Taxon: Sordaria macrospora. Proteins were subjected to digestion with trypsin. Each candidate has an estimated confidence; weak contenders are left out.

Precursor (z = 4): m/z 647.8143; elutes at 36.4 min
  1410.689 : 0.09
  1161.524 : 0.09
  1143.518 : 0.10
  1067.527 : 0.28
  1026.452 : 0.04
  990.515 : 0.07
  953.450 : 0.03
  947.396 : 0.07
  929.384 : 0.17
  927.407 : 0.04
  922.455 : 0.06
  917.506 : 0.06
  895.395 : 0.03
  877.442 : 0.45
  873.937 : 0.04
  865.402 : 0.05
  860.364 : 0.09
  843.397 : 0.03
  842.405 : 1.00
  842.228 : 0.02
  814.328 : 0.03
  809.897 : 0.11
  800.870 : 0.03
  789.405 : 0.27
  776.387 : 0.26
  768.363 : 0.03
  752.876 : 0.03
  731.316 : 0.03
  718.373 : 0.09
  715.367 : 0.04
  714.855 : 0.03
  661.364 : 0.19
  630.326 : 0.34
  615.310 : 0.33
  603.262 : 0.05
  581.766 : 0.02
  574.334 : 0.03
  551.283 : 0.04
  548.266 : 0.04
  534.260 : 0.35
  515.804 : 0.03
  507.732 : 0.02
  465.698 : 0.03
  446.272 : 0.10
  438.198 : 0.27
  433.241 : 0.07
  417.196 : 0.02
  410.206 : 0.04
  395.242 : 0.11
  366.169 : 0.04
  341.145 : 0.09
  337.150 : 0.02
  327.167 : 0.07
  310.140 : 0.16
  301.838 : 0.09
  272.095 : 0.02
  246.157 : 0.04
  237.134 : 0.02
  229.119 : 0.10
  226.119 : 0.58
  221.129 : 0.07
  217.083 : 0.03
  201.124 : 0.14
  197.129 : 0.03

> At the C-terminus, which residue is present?
Arginine, written R.

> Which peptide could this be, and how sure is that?
HAHAADQESLTPPDQLTDSQSIAR - almost certain

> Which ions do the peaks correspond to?
y8: 877.442
int(PPDQ): 438.198
y7: 776.387
y6: 661.364
b9-H2O: 929.384
int(PPD): 310.140
y4: 446.272
b11-H2O: 1143.518
b11: 1161.524
b8: 860.364
int(PDQ): 341.145
y13-NH3: 1410.689
b9: 947.396
y9: 990.515
b6: 603.262
b7 2+: 366.169
y10-NH3 2+: 551.283
y2: 246.157
b7: 731.316
y5: 574.334
b9-NH3 2+: 465.698
b4: 417.196
Apparently also in the isolation window: VPQNTDEELKAAVDSAQK [z=3] - b2 197.129, y4 433.241, y5 548.266, y7 718.373, y8 789.405, y9 917.506